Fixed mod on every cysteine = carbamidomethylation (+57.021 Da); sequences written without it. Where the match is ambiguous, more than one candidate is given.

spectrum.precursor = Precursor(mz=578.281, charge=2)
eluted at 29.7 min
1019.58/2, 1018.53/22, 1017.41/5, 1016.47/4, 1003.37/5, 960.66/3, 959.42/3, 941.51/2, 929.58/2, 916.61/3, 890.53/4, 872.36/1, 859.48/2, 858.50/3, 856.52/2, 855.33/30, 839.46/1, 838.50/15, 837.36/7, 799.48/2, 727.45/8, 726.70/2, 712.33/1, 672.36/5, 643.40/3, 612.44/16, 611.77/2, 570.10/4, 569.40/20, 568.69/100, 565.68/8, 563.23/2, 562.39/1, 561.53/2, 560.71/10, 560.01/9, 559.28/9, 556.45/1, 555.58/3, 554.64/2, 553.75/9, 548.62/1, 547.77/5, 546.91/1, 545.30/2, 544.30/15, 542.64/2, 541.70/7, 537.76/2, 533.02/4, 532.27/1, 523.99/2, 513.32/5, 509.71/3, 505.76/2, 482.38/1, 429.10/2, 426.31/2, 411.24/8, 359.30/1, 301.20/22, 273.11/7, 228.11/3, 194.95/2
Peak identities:
273.11 → a2
301.20 → b2
411.24 → b3-H2O
426.31 → y3
513.32 → y4
544.30 → b4
545.30 → b4 iso1
569.40 → precursor-H2O++
612.44 → y5
643.40 → b5
727.45 → y6
838.50 → y7-NH3
839.46 → y7-NH3 iso1
855.33 → y7
856.52 → y7 iso1
890.53 → b7
1003.37 → b8
1018.53 → y8
1019.58 → y8 iso1
Best hit: HYQDVSCLK(+6) (prob. 0.99)
Bond coverage: 8 of 8 | Neutral mass: 1154.547 Da | Residues whose order the peaks leave open: none

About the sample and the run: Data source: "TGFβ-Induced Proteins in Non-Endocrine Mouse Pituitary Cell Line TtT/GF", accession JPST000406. Taxon: Mus musculus. Sample conditions: strain: TtT/GF; material: cultured cells; silac mix: vehicle (light) and SB431542 TGFβ receptor I inhibitor (heavy); fraction: fraction 12. The digest was prepared with trypsin. Data were collected on LTQ Orbitrap. MS2 resolution: low (0.5 m/z tolerance).